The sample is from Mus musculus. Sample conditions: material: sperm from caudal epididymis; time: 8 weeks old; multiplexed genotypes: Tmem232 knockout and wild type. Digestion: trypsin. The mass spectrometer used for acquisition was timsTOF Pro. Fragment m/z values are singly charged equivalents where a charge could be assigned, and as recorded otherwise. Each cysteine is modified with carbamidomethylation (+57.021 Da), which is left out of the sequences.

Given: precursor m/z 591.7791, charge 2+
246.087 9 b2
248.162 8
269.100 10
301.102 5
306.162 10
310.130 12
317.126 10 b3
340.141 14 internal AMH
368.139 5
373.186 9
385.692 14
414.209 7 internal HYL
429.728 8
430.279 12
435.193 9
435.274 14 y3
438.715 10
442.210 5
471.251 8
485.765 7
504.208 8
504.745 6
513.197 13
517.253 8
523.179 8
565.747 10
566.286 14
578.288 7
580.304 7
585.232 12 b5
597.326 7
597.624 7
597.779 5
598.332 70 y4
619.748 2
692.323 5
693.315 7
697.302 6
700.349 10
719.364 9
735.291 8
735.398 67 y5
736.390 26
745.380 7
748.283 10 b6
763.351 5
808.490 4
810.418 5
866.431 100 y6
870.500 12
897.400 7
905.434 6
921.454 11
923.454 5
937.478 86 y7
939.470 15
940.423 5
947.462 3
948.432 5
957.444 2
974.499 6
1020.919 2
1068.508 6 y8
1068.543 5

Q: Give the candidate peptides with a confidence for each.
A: NMAMHYLFR
Estimated confidence: very high

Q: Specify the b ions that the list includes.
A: b2, b3, b5 and b6.

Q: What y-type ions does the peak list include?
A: y3, y4, y5, y6, y7 and y8.

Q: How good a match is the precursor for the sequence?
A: Error -3.2 ppm vs. calculated m/z 591.7810.